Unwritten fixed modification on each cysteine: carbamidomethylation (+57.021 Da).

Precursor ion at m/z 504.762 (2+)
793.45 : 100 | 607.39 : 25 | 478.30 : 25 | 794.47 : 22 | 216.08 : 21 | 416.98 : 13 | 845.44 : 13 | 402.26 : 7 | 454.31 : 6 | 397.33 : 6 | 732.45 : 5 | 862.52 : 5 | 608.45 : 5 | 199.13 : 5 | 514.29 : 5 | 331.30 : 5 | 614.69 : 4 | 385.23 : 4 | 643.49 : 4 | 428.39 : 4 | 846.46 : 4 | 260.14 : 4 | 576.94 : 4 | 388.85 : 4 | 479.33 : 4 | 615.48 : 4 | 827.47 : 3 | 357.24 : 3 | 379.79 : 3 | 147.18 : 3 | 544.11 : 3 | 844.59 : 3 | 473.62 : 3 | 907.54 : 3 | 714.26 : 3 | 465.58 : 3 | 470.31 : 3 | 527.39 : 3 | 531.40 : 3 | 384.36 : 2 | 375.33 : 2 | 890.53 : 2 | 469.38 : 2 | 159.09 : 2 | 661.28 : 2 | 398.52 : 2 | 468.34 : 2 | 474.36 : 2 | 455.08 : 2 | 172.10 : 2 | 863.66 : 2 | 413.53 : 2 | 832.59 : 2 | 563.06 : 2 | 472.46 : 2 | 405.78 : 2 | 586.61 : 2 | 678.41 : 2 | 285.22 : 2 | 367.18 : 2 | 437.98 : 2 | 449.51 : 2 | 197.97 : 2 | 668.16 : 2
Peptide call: TNWEFAIK 99%
Mods: none
Chemical formula: C48H69N11O13
Calculated mass: 1007.5076 Da
Matched intensity: 70%
Neutral mass: 1007.509 Da
Residues whose order the peaks leave open: none
Interpreted peaks:
y_6	793.45
y_5	607.39
y_4	478.30
y_6 iso1	794.47
b_2	216.08
b_7-NH3	845.44
b_3	402.26
y_7++	454.31
b_7	862.52
y_5 iso1	608.45
b_2-NH3	199.13
b_4-NH3	514.29
y_3	331.30
b_3-NH3	385.23
b_7-NH3 iso1	846.46
y_2	260.14
y_4 iso1	479.33
y_1	147.18
y_7	907.54
b_4	531.40
y_7-NH3	890.53
imm. W	159.09
b_5-NH3	661.28
b_7 iso1	863.66

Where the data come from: This sample is of Euglena gracilis origin. Proteomic study of the flagella and pellicle of the photosynthetic protist Euglena gracilis. Isolated flagellar and pellicle fractions were each compared with whole cell lysate, three replicates each, to find proteins enriched in each fraction. Sample conditions: strain: Z1; medium: Hutner's medium; material: flagellar fraction. The enzyme used for digestion was trypsin. MS instrument: LTQ Orbitrap Velos | fragmentation: CID. Fragment masses are of low resolution, good to about 0.5 m/z.